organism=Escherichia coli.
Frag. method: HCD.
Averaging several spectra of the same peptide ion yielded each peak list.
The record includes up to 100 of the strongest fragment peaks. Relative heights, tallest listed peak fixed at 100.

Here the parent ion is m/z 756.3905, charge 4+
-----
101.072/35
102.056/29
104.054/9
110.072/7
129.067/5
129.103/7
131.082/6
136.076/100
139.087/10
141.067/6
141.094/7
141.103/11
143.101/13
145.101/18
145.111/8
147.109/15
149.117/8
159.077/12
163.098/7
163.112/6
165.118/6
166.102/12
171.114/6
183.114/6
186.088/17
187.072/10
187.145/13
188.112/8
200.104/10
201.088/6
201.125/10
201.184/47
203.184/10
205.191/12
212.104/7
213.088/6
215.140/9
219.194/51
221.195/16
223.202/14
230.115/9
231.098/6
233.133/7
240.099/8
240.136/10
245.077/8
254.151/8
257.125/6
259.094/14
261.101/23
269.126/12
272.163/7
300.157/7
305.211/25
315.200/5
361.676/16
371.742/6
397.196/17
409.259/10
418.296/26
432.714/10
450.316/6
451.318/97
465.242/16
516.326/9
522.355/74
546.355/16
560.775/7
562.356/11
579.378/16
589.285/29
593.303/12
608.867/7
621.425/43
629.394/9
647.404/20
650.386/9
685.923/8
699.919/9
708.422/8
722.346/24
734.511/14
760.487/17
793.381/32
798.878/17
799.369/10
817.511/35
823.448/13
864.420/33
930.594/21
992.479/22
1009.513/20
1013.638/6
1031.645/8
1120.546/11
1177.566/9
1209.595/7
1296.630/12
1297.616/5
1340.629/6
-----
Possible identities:
- (itraq8)-C(cam)QEAAQQGYANATELADYLVAK(itraq8) (0.99)
Mods: an iTRAQ 8-plex tag on the N-terminus, carbamidomethylation on C1 and an iTRAQ 8-plex tag on K22; Calculated monoisotopic mass: 3021.5327 Da; Backbone bonds with an ion: 13 of 21; Protein match: Argininosuccinate lyase (argH, P11447); Position in protein: 356-377; Order not fixed by the main ion series: A10-Y18
Identified fragments:
* 101.072 = immonium Q
* 102.056 = immonium E
* 136.076 = immonium Y
* 257.125 = int. ANA
* 300.157 = int. LAD
* 305.211 = intact tag
* 451.318 = y1
* 465.242 = b1
* 522.355 = y2
* 593.303 = b2
* 621.425 = y3
* 722.346 = b3
* 734.511 = y4
* 793.381 = b4
* 864.420 = b5
* 992.479 = b6
* 1120.546 = b7
* 1177.566 = b8
* 1340.629 = b9